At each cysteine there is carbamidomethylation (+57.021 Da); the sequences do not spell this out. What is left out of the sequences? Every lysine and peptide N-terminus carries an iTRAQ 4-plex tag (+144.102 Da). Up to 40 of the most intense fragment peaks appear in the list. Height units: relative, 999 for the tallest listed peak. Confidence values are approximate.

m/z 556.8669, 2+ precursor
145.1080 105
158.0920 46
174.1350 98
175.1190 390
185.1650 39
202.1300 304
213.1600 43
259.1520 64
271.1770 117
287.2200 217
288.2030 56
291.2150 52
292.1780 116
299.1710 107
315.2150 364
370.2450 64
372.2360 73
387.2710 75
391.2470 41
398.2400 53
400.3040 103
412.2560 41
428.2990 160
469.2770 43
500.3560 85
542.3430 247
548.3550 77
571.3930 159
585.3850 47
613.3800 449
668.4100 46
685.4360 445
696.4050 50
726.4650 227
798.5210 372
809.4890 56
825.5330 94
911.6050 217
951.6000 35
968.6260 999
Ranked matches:
1. GLLNAIVIR [99%]
Modified residues: only the fixed ones
Calculated monoisotopic mass: 1111.7199 Da
Intensity explained: 77%
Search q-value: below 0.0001
Source protein: Ornithine aminotransferase, mitochondrial (Oat, P29758)
Taxon: Mus musculus
Measured neutral mass: 1111.719 Da
Ions assigned: 175.1190 -> y1, 288.2030 -> y2, 387.2710 -> y3, 500.3560 -> y4, 571.3930 -> y5, 685.4360 -> y6, 798.5210 -> y7, 911.6050 -> y8, 202.1300 -> b1, 315.2150 -> b2, 428.2990 -> b3, 542.3430 -> b4, 613.3800 -> b5, 726.4650 -> b6, 825.5330 -> b7, 158.0920 -> y1-NH3, 271.1770 -> y2-NH3, 370.2450 -> y3-NH3, 668.4100 -> y6-NH3, 391.2470 -> y7-NH3^2, 174.1350 -> a1, 287.2200 -> a2, 400.3040 -> a3, 585.3850 -> a5, 548.3550 -> parent-NH3^2, 185.1650 -> internal-IV-CO, 213.1600 -> internal-IV, 299.1710 -> internal-LNA, 398.2400 -> internal-NAIV, 412.2560 -> internal-LLNA, 145.1080 -> intact tag

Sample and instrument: The biological material was derived from Mus musculus. Experimental condition: material: sperm; itraq mix: Cmtm4 knockout and wild type. Protein cleavage by trypsin. The mass spectrometer was Q Exactive.